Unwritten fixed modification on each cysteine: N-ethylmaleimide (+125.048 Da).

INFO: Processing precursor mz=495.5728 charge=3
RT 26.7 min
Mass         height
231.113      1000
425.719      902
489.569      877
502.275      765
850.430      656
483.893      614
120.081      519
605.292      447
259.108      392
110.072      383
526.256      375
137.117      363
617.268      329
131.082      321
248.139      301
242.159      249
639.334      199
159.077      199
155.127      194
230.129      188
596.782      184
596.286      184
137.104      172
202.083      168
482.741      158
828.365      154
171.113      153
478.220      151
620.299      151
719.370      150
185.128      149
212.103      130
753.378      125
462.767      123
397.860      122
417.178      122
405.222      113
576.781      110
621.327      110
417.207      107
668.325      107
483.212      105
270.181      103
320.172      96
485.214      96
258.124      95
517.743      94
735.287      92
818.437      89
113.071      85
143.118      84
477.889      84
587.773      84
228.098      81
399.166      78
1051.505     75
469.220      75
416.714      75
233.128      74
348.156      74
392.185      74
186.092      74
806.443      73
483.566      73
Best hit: QFGTSNPNHPYSK(+8.01)
ID confidence: very strong, 99%
PTMs: a heavy SILAC label on K13
Intensity explained: 70%
Bond coverage: 11 of 12
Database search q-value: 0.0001
Order not fixed by the main ion series: Q1-F2
Peak assignments: 110.072 [imm H] | 113.071 [y2-NH3++] | 120.081 [imm F] | 131.082 [int(GT-CO)] | 137.117 [y1-H2O+] | 155.127 [y1+] | 159.077 [int(GT)] | 202.083 [int(SN)] | 212.103 [int(NP)] | 242.159 [y2+] | 248.139 [a2+] | 258.124 [b2-H2O+] | 259.108 [b2-NH3+] | 320.172 [y5++] | 348.156 [int(PYS)] | 405.222 [y3+] | 416.714 [y7-H2O++] | 417.178 [b4-NH3+] | 417.207 [y7-NH3++] | 425.719 [y7++] | 482.741 [y8++] | 483.212 [b9-H2O++] | 485.214 [int(HPYS)] | 489.569 [p-H2O+++] | 502.275 [y4+] | 517.743 [y9-NH3++] | 526.256 [y9++] | 576.781 [y10++] | 596.286 [y11-H2O++] | 596.782 [y11-NH3++] | 605.292 [y11++] | 617.268 [b6-H2O+] | 621.327 [y5-H2O+] | 639.334 [y5+] | 753.378 [y6+] | 828.365 [b8-H2O+] | 850.430 [y7+] | 1051.505 [y9+]

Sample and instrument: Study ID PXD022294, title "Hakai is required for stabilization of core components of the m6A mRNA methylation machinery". Material from Drosophila melanogaster was analysed. Recorded for this sample: strain: S2R+; material: cells; silac mix: Hakai knockdown (heavy) vs lacZ control knockdown (light), forward. The protein sample was treated with trypsin for digestion. MS/MS on Q Exactive Plus, fragmentation by HCD.